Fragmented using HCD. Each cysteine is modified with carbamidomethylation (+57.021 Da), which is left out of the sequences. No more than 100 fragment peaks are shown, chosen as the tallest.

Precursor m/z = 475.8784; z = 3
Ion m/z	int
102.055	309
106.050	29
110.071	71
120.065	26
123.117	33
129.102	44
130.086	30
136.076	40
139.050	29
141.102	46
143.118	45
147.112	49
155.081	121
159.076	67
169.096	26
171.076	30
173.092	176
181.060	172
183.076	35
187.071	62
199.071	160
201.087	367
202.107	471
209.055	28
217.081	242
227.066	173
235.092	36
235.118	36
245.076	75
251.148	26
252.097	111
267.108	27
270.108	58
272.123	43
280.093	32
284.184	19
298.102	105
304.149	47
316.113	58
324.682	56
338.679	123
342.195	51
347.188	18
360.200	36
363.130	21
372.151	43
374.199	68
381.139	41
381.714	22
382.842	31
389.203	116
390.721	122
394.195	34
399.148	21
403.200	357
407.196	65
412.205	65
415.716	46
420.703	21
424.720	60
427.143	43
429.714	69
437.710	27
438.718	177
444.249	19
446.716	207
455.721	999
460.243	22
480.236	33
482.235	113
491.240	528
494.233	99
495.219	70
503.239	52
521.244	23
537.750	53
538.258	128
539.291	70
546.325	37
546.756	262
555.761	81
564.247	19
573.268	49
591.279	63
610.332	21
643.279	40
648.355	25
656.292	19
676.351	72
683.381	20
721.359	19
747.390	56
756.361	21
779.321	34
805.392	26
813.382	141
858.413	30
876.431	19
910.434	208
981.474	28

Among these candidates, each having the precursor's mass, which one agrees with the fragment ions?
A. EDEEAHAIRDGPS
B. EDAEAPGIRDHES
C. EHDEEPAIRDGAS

(B)

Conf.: 0.99
Annotated peaks:
a1 102.055
y1 106.050
imm H 110.071
int(AP-CO) 141.102
int(PG) 155.081
int(DA-CO) 159.076
int(AP) 169.096
int(AE-CO) 173.092
int(AE-H2O) 183.076
int(DA) 187.071
int(AE) 201.087
a2 217.081
b2-H2O 227.066
y2 235.092
b2 245.076
int(HE) 267.108
int(AEA) 272.123
b3-H2O 298.102
b3 316.113
y3 372.151
y7²⁺ 407.196
b4-H2O 427.143
y8-H2O²⁺ 446.716
y8²⁺ 455.721
y9-H2O²⁺ 482.235
y9²⁺ 491.240
int(PGIRD) 539.291
y10-H2O²⁺ 546.756
y10²⁺ 555.761
y11²⁺ 591.279
y5 643.279
int(PGIRDH) 676.351
y6 756.361
y7 813.382
y8 910.434
y9 981.474